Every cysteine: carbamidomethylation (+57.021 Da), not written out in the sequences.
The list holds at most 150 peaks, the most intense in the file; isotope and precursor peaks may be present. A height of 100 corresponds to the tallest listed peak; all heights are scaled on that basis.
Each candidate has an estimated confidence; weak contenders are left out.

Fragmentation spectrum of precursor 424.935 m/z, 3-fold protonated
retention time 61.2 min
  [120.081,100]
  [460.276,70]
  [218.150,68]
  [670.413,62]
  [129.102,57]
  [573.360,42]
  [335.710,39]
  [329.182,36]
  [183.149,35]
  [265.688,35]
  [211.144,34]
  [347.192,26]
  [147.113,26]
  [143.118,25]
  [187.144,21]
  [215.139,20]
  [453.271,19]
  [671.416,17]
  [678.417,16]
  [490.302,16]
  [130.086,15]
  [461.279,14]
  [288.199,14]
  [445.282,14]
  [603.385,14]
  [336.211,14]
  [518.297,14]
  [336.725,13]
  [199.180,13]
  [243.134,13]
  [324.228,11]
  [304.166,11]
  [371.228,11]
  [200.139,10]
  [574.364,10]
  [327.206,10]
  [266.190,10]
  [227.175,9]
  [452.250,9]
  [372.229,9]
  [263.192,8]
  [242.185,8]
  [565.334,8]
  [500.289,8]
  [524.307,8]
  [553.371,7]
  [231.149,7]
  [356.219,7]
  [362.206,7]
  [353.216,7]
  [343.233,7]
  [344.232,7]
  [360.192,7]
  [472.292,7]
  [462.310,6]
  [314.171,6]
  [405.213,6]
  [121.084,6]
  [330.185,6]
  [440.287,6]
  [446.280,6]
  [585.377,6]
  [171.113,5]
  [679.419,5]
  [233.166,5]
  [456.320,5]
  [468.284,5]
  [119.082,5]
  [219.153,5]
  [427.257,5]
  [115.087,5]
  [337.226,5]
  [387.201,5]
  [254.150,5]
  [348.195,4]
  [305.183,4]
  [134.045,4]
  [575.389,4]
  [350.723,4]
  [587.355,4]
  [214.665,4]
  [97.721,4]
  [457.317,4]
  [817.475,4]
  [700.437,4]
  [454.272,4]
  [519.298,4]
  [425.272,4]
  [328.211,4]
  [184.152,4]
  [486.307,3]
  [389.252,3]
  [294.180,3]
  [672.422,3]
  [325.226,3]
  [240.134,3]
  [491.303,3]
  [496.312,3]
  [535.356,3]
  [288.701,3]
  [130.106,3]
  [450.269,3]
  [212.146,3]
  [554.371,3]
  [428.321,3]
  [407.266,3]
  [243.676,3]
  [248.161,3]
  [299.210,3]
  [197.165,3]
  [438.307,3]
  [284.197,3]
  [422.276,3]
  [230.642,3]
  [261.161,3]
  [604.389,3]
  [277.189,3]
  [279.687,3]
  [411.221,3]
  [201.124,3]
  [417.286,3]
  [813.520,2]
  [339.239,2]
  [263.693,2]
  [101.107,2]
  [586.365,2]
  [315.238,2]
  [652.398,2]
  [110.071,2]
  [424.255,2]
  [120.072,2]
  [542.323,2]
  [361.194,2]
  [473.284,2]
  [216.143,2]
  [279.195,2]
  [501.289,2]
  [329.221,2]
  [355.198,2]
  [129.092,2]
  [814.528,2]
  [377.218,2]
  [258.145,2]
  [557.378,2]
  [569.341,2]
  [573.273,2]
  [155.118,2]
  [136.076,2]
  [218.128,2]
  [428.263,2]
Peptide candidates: {"IKTLFPLIEAK": "firm"}
PTMs: none
Molecular formula: C62H105N13O15
Calculated mass: 1271.7853 Da
Bonds covered: 9 of 10
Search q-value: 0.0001
Protein match: X-ray repair cross-complementing protein 5 (XRCC5, P13010)
Species: Homo sapiens
Precursor neutral mass: 1271.783 Da
Residues the ladder does not order: I1-K2
Peak identities:
ion	m/z
y1	147.113
y2	218.150
y3	347.192
y4	460.276
y4^2	230.642
y5	573.360
y6	670.413
y6^2	335.710
y7	817.475
b2	242.185
b3	343.233
b4	456.320
b5	603.385
b6	700.437
b6^2	350.723
b7	813.520
b7^2	407.266
y1-H2O	129.102
y1-NH3	130.086
y2-H2O	200.139
y2-NH3	201.124
y3-H2O	329.182
y6-H2O	652.398
b3-H2O	325.226
b4-H2O	438.307
b5-H2O	585.377
b5-NH3	586.365
a3	315.238
a4	428.321
a5	575.389
PL-CO internal	183.149
TL-CO internal	187.144
LI-CO internal	199.180
PL internal	211.144
TL internal	215.139
LI internal	227.175
LF-CO internal	233.166
IE internal	243.134
LF internal	261.161
IEA internal	314.171
PLI internal	324.228
LIE internal	356.219
TLF internal	362.206
LIEA internal	427.257
PLIE internal	453.271
KTLF internal	490.302
PLIEA internal	524.307
imm(K)	101.107
imm(F)	120.081
imm(F) 13C	121.084
y1-H2O 13C	130.106
PL-CO internal 13C	184.152
PL internal 13C	212.146
TL internal 13C	216.143
y2 13C	219.153
y3-H2O 13C	330.185
y6^2 13C	336.211
y3 13C	348.195
LIEA internal 13C	428.263
PLIE internal 13C	454.272
y4 13C	461.279
KTLF internal 13C	491.303
y5 13C	574.364
b5 13C	604.389
y6 13C	671.416
y6 13C2	672.422
b7 13C	814.528
Likely interfering peptide: GILLFGTK, charge 2, m/z 424.77; its peaks: b2 171.113, y2 248.161, b3 284.197, y3 305.183, y4 452.250, y5 565.334, y6 678.417

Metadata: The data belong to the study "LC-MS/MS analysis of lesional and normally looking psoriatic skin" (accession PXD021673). Sample species: Homo sapiens. Digestion was done with trypsin. Tandem mass spectra were obtained on Q Exactive by means of HCD fragmentation.